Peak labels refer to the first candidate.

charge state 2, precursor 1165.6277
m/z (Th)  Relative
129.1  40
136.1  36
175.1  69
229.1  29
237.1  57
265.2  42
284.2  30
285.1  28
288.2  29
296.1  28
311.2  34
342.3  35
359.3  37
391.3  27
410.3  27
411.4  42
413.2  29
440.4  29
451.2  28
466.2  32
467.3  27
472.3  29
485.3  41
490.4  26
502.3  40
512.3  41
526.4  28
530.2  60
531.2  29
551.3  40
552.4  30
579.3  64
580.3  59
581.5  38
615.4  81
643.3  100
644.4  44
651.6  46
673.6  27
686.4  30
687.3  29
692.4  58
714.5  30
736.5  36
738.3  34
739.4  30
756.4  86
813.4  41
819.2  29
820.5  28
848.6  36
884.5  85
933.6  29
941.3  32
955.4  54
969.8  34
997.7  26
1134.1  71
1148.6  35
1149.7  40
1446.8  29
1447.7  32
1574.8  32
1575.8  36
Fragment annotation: y1 = 175.1 | y2 = 288.2 | y3 = 359.3 | y4 = 472.3 | y10 = 1148.6 | y14 = 1446.8 | y16 = 1574.8 | y19²⁺ = 969.8 | b5 = 530.2 | b6 = 643.3 | b7 = 756.4 | b8 = 813.4 | b9 = 884.5 | b10 = 955.4 | b5-H2O = 512.3 | b7-H2O = 738.3 | a5 = 502.3 | b5 13C = 531.2 | b6 13C = 644.4 | y14 13C = 1447.7 | y16 13C = 1575.8
Candidate sequences:
1. SM[+15.9949]TGHLLGAAGAVESIFSILALR (prob. 99%)
Modified residues: oxidation on M2
Elemental formula: C103H172N28O31S
Bonds covered: 12 of 22
Observed mass: 2329.241 Da

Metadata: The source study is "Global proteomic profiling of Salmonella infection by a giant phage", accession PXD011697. The proteins had been digested by trypsin. Acquired on Orbitrap Fusion Lumos. Fragment m/z values are accurate only to about 0.5.